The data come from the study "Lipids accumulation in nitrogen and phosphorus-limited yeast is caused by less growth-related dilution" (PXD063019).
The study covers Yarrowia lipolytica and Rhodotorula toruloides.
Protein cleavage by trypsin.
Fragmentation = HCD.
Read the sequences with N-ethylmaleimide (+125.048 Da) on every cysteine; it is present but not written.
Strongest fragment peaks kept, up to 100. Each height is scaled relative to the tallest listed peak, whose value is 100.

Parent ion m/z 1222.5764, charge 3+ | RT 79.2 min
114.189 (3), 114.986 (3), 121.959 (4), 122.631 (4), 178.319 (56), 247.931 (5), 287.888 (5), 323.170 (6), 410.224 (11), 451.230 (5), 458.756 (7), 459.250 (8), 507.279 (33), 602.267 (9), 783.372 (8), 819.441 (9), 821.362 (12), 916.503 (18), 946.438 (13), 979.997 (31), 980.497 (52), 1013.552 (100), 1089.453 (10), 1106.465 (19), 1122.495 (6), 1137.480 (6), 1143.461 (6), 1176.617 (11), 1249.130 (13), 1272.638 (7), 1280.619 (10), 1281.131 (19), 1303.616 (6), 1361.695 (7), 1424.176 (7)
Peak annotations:
1013.552 → y11
980.497 → y19²⁺ 13C
507.279 → y11²⁺
979.997 → y19²⁺
1106.465 → b10
1281.131 → y24²⁺ 13C
916.503 → y10
821.362 → b7
1176.617 → y12
410.224 → y9²⁺
1280.619 → y24²⁺
1089.453 → b10-NH3
819.441 → y9
602.267 → internal PPM(+15.99)PY
458.756 → y10²⁺
1361.695 → y14
323.170 → internal PPQ
451.230 → internal PPQQ
Match: FYAPPNMPGMPPM(+15.99)PYPPQQFGQYPPPPPGAAGPR
P(correct): 60%